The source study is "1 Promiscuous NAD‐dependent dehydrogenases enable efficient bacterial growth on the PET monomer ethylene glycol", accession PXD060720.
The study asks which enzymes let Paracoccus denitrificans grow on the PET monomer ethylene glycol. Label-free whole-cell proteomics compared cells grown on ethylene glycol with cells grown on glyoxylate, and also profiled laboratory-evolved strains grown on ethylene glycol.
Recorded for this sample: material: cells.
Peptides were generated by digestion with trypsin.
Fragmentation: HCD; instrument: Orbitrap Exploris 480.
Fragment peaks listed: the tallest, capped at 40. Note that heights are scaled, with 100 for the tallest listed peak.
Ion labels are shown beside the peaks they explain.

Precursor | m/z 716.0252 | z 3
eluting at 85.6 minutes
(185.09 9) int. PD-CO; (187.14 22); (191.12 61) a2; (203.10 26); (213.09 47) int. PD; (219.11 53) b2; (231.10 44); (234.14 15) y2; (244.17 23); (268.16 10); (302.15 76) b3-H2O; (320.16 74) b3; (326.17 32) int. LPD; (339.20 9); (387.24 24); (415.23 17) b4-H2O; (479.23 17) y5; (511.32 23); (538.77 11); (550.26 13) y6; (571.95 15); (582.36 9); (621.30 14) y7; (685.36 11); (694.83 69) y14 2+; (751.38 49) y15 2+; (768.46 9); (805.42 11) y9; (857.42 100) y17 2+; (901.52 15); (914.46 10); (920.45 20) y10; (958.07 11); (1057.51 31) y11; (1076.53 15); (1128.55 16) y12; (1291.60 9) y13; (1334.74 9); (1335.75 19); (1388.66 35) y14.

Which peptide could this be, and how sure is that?
AFTLPDLPYAHDALAAGGMSK, firm

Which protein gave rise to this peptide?
Superoxide dismutase (Pden_0518, A1AZD6), residues 2 to 22.

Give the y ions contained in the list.
y2, y5, y6, y7, y9, y10, y11, y12, y13, y14, y15 and y17.

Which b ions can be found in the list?
b2 and b3.

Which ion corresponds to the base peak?
The peak at m/z 857.42 is the ion y17 2+, which here means the last 17 residues (PDLPYAHDALAAGGMSK), charge 2+.